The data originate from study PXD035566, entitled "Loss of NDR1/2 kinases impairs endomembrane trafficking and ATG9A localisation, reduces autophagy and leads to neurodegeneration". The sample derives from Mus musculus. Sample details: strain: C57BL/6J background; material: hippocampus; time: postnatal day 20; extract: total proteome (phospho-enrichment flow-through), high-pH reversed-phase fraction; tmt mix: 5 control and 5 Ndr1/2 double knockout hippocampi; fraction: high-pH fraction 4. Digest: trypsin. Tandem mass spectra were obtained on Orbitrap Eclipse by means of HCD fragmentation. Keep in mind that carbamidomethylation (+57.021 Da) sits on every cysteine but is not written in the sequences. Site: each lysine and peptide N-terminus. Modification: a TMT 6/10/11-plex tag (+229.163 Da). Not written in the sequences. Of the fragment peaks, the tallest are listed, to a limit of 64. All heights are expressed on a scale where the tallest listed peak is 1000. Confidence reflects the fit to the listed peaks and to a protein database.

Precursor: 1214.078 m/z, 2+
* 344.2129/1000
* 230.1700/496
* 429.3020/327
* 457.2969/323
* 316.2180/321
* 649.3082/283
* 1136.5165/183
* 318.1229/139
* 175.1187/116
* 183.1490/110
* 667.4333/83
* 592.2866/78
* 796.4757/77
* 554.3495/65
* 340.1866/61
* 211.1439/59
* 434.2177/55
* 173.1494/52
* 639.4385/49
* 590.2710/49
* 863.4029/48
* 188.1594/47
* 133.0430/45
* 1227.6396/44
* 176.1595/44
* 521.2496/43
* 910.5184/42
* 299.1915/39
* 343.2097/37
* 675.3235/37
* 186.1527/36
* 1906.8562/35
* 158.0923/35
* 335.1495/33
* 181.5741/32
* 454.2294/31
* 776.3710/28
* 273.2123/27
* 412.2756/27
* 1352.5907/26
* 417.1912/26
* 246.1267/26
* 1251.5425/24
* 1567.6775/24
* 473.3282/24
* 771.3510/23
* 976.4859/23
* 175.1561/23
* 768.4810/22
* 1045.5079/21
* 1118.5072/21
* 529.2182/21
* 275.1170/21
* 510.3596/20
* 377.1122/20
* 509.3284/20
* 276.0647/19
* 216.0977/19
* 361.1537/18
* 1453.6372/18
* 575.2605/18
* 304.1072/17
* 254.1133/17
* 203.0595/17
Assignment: NLPIENTTDCLSTM(ox)ASVCR [99%]
Elemental formula: C95[13C]4H168N27[15N]O36S3
Intensity explained: 82%
Bonds covered: 12 of 18
Protein: CYFIP-related Rac1 interactor B (Cyrib, Q921M7)
Measured neutral mass: 2426.141 Da
Order taken from the database: T7-D9, C10-M14
Annotation: 344.2129 (b(1)); 230.1700 (tag ion); 429.3020 (a(2)); 457.2969 (b(2)); 316.2180 (a(1)); 1136.5165 (y(10)-CH4SO); 318.1229 (y(2)-NH3); 175.1187 (y(1)); 183.1490 (internal LP-CO); 667.4333 (b(4)); 592.2866 (y(5)); 796.4757 (b(5)); 554.3495 (b(3)); 340.1866 (internal PIE); 211.1439 (internal LP); 434.2177 (y(3)); 639.4385 (a(4)); 863.4029 (y(8)-CH4SO); 133.0430 (imm(C(cam))); 1227.6396 (b(9)); 521.2496 (y(4)); 910.5184 (b(6)); 675.3235 (y(6)-CH4SO); 1906.8562 (y(17)-CH4SO); 158.0923 (y(1)-NH3); 335.1495 (y(2)); 454.2294 (internal PIEN); 776.3710 (y(7)-CH4SO); 1352.5907 (y(12)-CH4SO); 417.1912 (y(3)-NH3); 1251.5425 (y(11)-CH4SO); 1567.6775 (y(14)-CH4SO); 976.4859 (y(9)-CH4SO); 768.4810 (a(5)); 377.1122 (internal TDC); 276.0647 (internal DC); 216.0977 (internal NT); 361.1537 (internal CLS); 1453.6372 (y(13)-CH4SO); 575.2605 (y(5)-NH3)